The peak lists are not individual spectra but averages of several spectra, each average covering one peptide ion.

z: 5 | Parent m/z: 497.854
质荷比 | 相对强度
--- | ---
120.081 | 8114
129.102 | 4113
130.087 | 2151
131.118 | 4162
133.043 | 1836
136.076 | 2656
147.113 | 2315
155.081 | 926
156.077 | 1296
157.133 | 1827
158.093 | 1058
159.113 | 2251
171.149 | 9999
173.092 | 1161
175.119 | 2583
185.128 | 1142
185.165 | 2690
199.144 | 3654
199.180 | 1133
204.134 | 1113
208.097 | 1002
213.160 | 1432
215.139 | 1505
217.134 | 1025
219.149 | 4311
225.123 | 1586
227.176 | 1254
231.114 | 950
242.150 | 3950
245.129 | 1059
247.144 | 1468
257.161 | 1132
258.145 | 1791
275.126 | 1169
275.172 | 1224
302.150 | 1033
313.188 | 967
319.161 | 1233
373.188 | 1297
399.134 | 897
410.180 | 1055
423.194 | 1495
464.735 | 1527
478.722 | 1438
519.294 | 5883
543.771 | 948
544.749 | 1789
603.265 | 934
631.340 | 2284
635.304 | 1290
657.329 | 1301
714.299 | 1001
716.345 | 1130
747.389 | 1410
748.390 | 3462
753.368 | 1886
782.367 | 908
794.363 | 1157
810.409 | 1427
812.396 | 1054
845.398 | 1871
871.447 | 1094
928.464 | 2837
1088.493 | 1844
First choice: VVLQAAADHHLEIC[Carbamidomethyl]GGGTHPFQK, probability 0.90
Calculated monoisotopic mass: 2484.2332 Da
Share of listed intensity explained: 44%
Backbone bonds with an ion: 8 of 22
Ions assigned:
immonium F	120.081
y1-H2O	129.102
y1-NH3	130.087
immonium C(cam)	133.043
y1	147.113
a2	171.149
b2	199.144
y2-H2O	257.161
y2-NH3	258.145
y2	275.172
int. LQA	313.188
int. PFQ	373.188
y9^2	464.735
y4	519.294
y10^2	544.749
y17^3	635.304
y14-NH3^2	782.367
y8	871.447
y9	928.464
y10	1088.493

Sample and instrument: The sample was taken from Escherichia coli. The peptide ions were fragmented by HCD.